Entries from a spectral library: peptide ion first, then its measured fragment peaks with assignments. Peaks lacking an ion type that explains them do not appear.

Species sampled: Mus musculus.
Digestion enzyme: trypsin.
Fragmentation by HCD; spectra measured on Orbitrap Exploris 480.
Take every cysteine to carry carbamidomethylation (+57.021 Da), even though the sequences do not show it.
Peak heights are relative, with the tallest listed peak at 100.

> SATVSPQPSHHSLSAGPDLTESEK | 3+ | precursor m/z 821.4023
131.08 = 18 [a2+]; 147.11 = 6 [y1+]; 159.08 = 15 [b2+]; 173.13 = 12 [internal-TV-CO]; 201.12 = 8 [internal-TV]; 226.12 = 11 [internal-PQ]; 242.11 = 30 [b3-H2O+]; 260.12 = 33 [b3+]; 288.15 = 11 [internal-TVS]; 331.20 = 4 [a4+];
341.18 = 30 [b4-H2O+]; 359.19 = 9 [b4+]; 363.19 = 10 [y3+]; 410.20 = 8 [internal-SPQP]; 428.22 = 16 [b5-H2O+]; 446.22 = 8 [b5+]; 492.23 = 4 [y4+]; 593.27 = 6 [y5+]; 656.33 = 5 [b13-H2O++]; 699.84 = 4 [b14-H2O++];
706.36 = 11 [y6+]; 804.38 = 5 [y15++]; 815.40 = 9 [parent-H2O+++]; 887.92 = 6 [y17-NH3++]; 896.43 = 60 [y17++]; 918.44 = 11 [y8+]; 951.94 = 16 [y18-NH3++]; 975.47 = 18 [y9+]; 999.97 = 9 [y19-H2O++]; 1008.99 = 100 [y19++];
1043.49 = 9 [y20-H2O++]; 1046.50 = 12 [y10+]; 1052.51 = 97 [y20++]; 1102.05 = 26 [y21++]; 1133.53 = 20 [y11+]; 1152.55 = 14 [y22++]; 1246.64 = 5 [y12+]; 1333.65 = 11 [y13+]; 1470.69 = 6 [y14+]; 1791.84 = 6 [y17+]
Posterior probability: 0.99

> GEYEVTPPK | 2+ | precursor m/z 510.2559
129.10 = 11 [y1-H2O+]; 130.09 = 5 [y1-NH3+]; 136.08 = 97 [imm Y]; 147.11 = 15 [y1+]; 159.08 = 42 [a2+]; 187.07 = 31 [b2+]; 201.12 = 7 [internal-VT]; 244.17 = 28 [y2+]; 265.12 = 14 [internal-EY-CO]; 293.11 = 21 [internal-EY];
341.22 = 100 [y3+]; 350.13 = 7 [b3+]; 417.22 = 8 [y7++]; 442.27 = 23 [y4+]; 479.18 = 5 [b4+]; 541.34 = 22 [y5+]; 652.37 = 6 [y6-H2O+]; 670.38 = 37 [y6+]; 833.44 = 45 [y7+]
Posterior probability: 0.99

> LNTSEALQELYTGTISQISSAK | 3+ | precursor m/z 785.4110
129.10 = 12 [y1-H2O+]; 136.08 = 86 [imm Y]; 147.11 = 13 [y1+]; 211.11 = 8 [b2-NH3+]; 215.14 = 10 [internal-TI]; 216.10 = 9 [internal-NT]; 228.13 = 32 [b2+]; 242.15 = 13 [internal-LQ]; 258.11 = 20 [internal-QE]; 265.12 = 10 [internal-YT];
305.18 = 13 [y3+]; 329.18 = 10 [b3+]; 371.19 = 10 [internal-LQE]; 392.21 = 25 [y4+]; 442.23 = 9 [internal-EALQ]; 505.30 = 16 [y5+]; 538.29 = 11 [y11-NH3++]; 545.26 = 8 [b5+]; 599.27 = 9 [b6-NH3+]; 616.30 = 12 [b6+];
619.32 = 10 [y12-H2O++]; 633.36 = 15 [y6+]; 711.36 = 10 [b7-H2O+]; 712.35 = 11 [b7-NH3+]; 720.39 = 100 [y7+]; 729.38 = 16 [b7+]; 833.48 = 27 [y8+]; 839.43 = 9 [b8-H2O+]; 840.41 = 8 [b8-NH3+]; 857.44 = 15 [b8+];
934.53 = 25 [y9+]; 968.47 = 10 [b9-H2O+]; 969.46 = 16 [b9-NH3+]; 973.53 = 15 [y10-H2O+]; 986.48 = 37 [b9+]; 991.54 = 79 [y10+]; 1074.57 = 19 [y11-H2O+]; 1081.56 = 11 [b10-H2O+]; 1082.55 = 15 [b10-NH3+]; 1092.59 = 61 [y11+];
1099.56 = 20 [b10+]; 1237.64 = 24 [y12-H2O+]; 1255.65 = 38 [y12+]
Posterior probability: 0.99

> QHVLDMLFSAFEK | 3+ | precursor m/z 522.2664
110.07 = 3 [imm H]; 120.08 = 100 [imm F]; 129.10 = 8 [y1-H2O+]; 147.11 = 12 [y1+]; 207.11 = 3 [internal-FS-CO]; 217.10 = 4 [internal-FS-H2O]; 235.11 = 4 [internal-FS]; 248.11 = 5 [b2-H2O+]; 249.10 = 10 [b2-NH3+]; 258.15 = 9 [y2-H2O+];
266.13 = 7 [b2+]; 276.15 = 13 [y2+]; 277.12 = 7 [internal-FE]; 288.13 = 5 [internal-FSA-H2O]; 306.15 = 11 [internal-FSA]; 347.18 = 4 [b3-H2O+]; 348.16 = 6 [b3-NH3+]; 364.69 = 4 [y6++]; 365.19 = 10 [b3+]; 423.22 = 13 [y3+];
435.19 = 3 [internal-SAFE]; 494.26 = 17 [y4+]; 575.29 = 21 [b5-H2O+]; 576.28 = 35 [b5-NH3+]; 581.29 = 57 [y5+]; 593.31 = 28 [b5+]; 696.35 = 8 [a6+]; 706.34 = 10 [b6-H2O+]; 707.32 = 12 [b6-NH3+]; 710.35 = 7 [y6-H2O+];
724.35 = 53 [b6+]; 728.36 = 76 [y6+]; 809.43 = 6 [a7+]; 837.43 = 19 [b7+]; 841.44 = 7 [y7+]
Posterior probability: 0.99

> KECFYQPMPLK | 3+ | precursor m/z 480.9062
120.08 = 87 [imm F]; 129.10 = 81 [y1-H2O+]; 130.09 = 13 [y1-NH3+]; 136.08 = 100 [imm Y]; 147.11 = 38 [y1+]; 240.13 = 11 [b2-H2O+]; 258.15 = 17 [b2+]; 357.25 = 57 [y3+]; 418.18 = 7 [b3+]; 488.29 = 7 [y4+];
565.24 = 41 [b4+]; 585.34 = 49 [y5+]; 696.37 = 18 [y6-NH3+]; 728.30 = 21 [b5+]
Posterior probability: 0.99